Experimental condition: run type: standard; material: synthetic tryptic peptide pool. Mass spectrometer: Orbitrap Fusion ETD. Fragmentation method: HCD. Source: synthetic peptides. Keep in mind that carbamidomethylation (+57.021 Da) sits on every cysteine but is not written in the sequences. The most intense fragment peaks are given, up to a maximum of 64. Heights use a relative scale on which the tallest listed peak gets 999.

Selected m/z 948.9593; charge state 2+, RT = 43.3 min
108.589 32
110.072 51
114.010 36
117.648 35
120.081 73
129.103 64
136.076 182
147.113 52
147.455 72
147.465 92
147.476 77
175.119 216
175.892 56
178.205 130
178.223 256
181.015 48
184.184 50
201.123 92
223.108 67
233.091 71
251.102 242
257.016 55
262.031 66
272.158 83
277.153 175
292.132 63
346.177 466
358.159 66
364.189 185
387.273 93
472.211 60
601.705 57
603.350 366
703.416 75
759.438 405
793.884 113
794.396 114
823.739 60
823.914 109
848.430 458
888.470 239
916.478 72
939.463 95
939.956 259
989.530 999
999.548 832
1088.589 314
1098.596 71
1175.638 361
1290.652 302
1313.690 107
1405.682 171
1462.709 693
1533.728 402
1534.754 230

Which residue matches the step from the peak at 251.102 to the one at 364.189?
Gap: 113.087 | Match: leucine or isoleucine (L/I) | Residue mass: 113.084

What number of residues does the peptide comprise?
A total of 18 residues.

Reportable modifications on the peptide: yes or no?
Nope.

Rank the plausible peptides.
YSIAGDDSVTEGVTDLVR
Confidence in the match: fairly high
Runners-up: nothing close

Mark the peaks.
y(1) at 175.119, y(3) at 387.273, y(5) at 603.350, y(7) at 759.438, y(8) at 888.470, y(9) at 989.530, y(10) at 1088.589, y(11) at 1175.638, y(12) at 1290.652, y(13) at 1405.682, y(14) at 1462.709, y(15) at 1533.728, y(16) 2+ at 823.914, b(2) at 251.102, b(3) at 364.189, b(2)-H2O at 233.091, b(3)-H2O at 346.177, a(2) at 223.108, precursor-H2O 2+ at 939.956, int SI at 201.123, int SIA at 272.158, Imm-Y at 136.076, y(15) isotope at 1534.754

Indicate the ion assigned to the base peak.
The ion at m/z 989.530 is y(9), corresponding to the last 9 residues (TEGVTDLVR), charge 1+.